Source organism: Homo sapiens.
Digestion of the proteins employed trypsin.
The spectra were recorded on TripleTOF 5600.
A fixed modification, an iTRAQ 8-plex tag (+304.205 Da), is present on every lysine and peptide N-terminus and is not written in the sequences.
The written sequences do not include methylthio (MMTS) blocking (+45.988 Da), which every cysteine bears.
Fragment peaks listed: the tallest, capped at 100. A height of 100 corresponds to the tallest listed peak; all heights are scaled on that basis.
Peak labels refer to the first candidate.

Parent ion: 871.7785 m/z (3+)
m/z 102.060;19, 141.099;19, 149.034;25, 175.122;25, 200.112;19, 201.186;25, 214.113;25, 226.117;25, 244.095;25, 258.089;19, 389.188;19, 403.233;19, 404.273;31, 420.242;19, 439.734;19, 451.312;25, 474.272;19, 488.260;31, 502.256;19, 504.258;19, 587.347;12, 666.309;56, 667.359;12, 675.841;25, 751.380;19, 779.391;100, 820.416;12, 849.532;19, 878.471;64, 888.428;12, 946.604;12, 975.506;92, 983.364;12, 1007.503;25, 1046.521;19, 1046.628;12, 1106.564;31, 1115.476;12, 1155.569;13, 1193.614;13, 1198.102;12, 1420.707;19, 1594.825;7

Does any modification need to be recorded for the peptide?
Negative.

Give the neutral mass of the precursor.
Computed: 2612.314 Da. Method: (m/z − 1.00728) × 3.

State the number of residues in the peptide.
Its length is 20 residues.

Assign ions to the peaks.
{"y1": 175.122, "y3": 403.233, "y4": 474.272, "y5": 587.347, "y7++": 439.734, "y8++": 488.260, "y10": 1193.614, "b1": 420.242, "b3": 666.309, "b4": 779.391, "b5": 878.471, "b6": 1007.503, "b7": 1106.564, "b10": 1420.707, "int. NE": 244.095}

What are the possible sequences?
DMDLVEVNEAFAPQYLAVER
Probability: 0.99

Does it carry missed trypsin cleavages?
Zero.

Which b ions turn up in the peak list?
b1, b3, b4, b5, b6, b7 and b10.

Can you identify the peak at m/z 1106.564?
m/z 1106.564 represents b7, namely the first 7 residues (DMDLVEV), charge 1+.

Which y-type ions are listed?
y1, y3, y4, y5, y7, y8 and y10.